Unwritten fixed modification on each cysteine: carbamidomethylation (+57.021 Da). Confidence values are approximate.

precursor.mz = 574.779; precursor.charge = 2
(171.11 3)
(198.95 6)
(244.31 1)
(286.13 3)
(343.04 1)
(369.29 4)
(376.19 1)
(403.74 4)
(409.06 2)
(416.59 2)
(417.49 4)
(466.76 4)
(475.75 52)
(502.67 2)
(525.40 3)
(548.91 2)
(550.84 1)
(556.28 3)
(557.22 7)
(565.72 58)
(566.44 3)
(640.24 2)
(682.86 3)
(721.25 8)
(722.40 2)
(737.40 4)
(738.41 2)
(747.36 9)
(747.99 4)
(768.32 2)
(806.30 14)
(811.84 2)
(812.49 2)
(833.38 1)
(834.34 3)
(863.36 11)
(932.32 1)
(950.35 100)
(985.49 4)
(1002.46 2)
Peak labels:
m/z 171.11: a2
m/z 198.95: b2
m/z 286.13: b3
m/z 403.74: y7^2
m/z 466.76: y9-H2O^2
m/z 475.75: y9^2
m/z 525.40: y10^2
m/z 565.72: precursor-H2O^2
m/z 806.30: y7
m/z 863.36: y8
m/z 932.32: y9-H2O
m/z 950.35: y9
m/z 985.49: b10-NH3
m/z 1002.46: b10
ID: VVSGPDENGFK
Probability: 99%
PTMs: none
Monoisotopic mass: 1147.5510 Da
Bond coverage: 5 of 10
Protein match: Eukaryotic translation initiation factor 3 subunit G (Os02g0788400, A3AC46)
Residues: 31-41

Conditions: Organism: Oryza sativa. Shotgun proteogenomics of undifferentiated cultured rice cells to build a proteome database that maps peptides to the rice genome and finds novel gene features. Tryptic digests were analysed unfractionated or after strong cation exchange or isoelectric focusing fractionation. Conditions of this sample: material: undifferentiated cultured cells; extract: tryptic digest; fraction: IEF fraction 1. The proteins were cleaved with trypsin. The mass spectrometer was LTQ Orbitrap. The fragment scans are low resolution (about ±0.5 m/z).